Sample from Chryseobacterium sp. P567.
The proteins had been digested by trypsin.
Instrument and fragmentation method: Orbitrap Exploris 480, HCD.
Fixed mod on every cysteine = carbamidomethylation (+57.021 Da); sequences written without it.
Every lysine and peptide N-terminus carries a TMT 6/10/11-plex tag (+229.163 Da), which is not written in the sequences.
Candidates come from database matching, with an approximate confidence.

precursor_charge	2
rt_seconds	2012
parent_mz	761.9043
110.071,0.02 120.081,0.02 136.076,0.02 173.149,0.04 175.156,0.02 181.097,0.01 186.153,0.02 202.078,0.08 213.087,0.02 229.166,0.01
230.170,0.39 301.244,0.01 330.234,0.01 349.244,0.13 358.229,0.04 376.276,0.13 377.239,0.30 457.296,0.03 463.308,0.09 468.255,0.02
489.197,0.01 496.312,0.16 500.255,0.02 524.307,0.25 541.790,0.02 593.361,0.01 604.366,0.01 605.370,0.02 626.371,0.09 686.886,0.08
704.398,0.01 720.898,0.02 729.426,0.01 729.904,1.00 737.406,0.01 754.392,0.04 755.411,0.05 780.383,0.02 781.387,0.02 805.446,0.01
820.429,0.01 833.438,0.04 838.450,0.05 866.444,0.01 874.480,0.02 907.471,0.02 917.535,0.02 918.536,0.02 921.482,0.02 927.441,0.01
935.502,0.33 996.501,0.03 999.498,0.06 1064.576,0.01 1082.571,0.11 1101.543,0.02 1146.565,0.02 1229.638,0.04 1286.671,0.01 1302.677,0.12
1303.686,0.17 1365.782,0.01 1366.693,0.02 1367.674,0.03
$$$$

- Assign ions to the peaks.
  376.276 = y1 +K, 463.308 = y2 +S, 626.371 = y3 +Y, 755.411 = y4 +E, 999.498 = y6 +PM[Oxidation], 500.255 = y6 2+, 1146.565 = y7 +F, 377.239 = b1 +F, 524.307 = b2 +F, 737.406 = y4-H2O, 838.450 = y5-CH4SO, 935.502 = y6-CH4SO, 468.255 = y6-CH4SO 2+, 1082.571 = y7-CH4SO, 704.398 = b4-CH4SO, 833.438 = b5-CH4SO, 996.501 = b6-CH4SO, 349.244 = a1, 496.312 = a2, 593.361 = a3, 729.904 = precursor-CH4SO 2+, 120.081 = F immonium, 136.076 = Y immonium, 230.170 = whole tag

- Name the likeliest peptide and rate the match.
  FFPM[Oxidation]EYSK
Confidence in the match: 0.99
Alternative assignments: none found